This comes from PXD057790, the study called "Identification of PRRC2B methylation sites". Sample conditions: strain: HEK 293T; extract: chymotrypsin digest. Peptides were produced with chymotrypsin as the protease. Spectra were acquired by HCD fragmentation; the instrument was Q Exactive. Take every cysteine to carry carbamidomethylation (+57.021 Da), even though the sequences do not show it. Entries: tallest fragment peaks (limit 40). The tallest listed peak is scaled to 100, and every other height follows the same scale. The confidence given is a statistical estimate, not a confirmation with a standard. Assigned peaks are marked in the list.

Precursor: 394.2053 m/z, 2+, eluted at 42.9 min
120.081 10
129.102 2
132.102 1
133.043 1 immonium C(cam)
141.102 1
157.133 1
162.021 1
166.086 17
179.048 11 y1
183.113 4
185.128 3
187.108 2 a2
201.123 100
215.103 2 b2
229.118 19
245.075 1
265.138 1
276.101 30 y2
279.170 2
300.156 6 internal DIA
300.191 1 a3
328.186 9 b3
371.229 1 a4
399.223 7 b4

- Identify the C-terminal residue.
  C = cysteine.

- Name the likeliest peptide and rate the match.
  VDIAIPC, 99%